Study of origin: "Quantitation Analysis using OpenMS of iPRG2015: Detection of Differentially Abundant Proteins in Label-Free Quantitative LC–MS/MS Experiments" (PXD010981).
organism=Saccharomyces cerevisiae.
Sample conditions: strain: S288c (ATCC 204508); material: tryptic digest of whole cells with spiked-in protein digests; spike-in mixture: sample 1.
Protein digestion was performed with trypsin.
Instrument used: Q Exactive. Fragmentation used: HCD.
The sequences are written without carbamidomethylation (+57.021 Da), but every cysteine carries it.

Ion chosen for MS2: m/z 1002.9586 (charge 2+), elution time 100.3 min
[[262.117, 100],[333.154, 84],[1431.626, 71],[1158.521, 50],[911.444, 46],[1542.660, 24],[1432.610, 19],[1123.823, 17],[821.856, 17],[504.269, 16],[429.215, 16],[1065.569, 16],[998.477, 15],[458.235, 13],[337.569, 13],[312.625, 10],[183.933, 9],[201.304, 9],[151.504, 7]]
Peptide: FNALQCLCSPYFDELK, probable, 90%
Mass error: -4.7 ppm
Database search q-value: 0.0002
From protein: Serine/threonine-protein kinase RIM11/MSD1 (RIM11, P38615)
Location: 311-326
Residues whose order the peaks leave open: F1-N2, L4-Q5, C6-L7, P10-F12, D13-K16
Marked peaks:
  504.269 y4
  911.444 y7
  998.477 y8
  1158.521 y9
  1431.626 y11
  262.117 b2
  333.154 b3
  1542.660 y12-NH3
  429.215 b4-NH3